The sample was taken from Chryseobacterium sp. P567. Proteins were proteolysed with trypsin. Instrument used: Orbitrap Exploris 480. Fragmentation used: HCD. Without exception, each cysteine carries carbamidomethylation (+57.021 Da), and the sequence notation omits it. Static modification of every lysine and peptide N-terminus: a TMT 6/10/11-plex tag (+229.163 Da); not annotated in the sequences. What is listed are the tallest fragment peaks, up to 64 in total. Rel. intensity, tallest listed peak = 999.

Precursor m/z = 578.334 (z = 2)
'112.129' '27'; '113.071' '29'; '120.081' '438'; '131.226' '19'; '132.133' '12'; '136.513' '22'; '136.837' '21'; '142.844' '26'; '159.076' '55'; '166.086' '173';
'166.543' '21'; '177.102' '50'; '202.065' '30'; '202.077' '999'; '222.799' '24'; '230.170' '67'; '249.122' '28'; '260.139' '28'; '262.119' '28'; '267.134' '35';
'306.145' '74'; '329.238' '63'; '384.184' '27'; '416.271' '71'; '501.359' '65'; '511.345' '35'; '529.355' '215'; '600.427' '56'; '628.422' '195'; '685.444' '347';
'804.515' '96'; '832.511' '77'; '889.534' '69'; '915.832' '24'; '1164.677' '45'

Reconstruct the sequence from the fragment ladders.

Given a precursor m/z of 578.334 and a charge of 2+, the neutral mass equals 1154.653 Da.

b ions: N-terminus first, starting mass one proton (1.007):
b1 329.238: +328.231 = V with the terminal +229.16
b2 416.271: +87.033 = S
b3 529.355: +113.084 = L/I
b4 628.422: +99.067 = V
b5 685.444: +57.022 = G
b6 832.511: +147.067 = F
b7 889.534: +57.023 = G
What is left from the last b ion to MH+ less water: 248.12 = a gap that may be F + T (this step gives no order)

What the steps support is VSLVGFG{248.12}; they leave the rest open. Any L could be I.

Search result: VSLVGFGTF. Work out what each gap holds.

TF accounts for the 248.12 gap (calc. 248.116).
Peptide mass: 1154.654 Da (calculated).

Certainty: 99%
Matched peaks: 120.08: immonium F, 159.08: internal-GT, 166.09: y1, 230.17: intact tag, 249.12: y2-18, 262.12: internal-GFG, 267.13: y2, 306.15: y3-18, 329.24: b1, 416.27: b2, 501.36: a3, 511.35: b3-18, 529.36: b3, 600.43: a4, 628.42: b4, 685.44: b5, 804.52: a6, 832.51: b6, 889.53: b7